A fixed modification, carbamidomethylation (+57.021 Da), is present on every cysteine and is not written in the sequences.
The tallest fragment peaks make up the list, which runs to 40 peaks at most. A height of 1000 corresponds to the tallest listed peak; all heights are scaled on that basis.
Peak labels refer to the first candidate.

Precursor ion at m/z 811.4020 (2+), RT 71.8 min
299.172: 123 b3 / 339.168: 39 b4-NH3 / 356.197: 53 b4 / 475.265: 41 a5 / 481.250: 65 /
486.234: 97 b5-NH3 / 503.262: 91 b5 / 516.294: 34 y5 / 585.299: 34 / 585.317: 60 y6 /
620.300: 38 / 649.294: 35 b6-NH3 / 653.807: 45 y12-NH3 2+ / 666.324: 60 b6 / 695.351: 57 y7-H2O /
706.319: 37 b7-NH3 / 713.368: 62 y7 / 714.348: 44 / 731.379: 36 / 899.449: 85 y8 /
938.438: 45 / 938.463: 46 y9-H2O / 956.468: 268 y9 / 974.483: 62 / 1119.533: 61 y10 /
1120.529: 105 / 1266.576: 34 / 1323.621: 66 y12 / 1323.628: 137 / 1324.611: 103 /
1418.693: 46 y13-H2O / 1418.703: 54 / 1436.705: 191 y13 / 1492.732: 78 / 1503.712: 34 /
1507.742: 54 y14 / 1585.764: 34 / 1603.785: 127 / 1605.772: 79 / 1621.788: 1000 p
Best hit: NAIGFYGWQS[Dehydrated]GLGNR
Posterior probability: 85%
Alternative assignments: none
PTMs: dehydration on S10
Calculated monoisotopic mass: 1620.7797 Da
Precursor mass error: +6.0 ppm
Intensity explained: 71%
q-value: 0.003
Source protein: Capsid and scaffold protein (A0A6M4B771)

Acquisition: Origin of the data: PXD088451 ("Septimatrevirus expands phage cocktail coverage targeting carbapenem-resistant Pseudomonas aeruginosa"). The digest was prepared with trypsin. Acquired on timsTOF HT.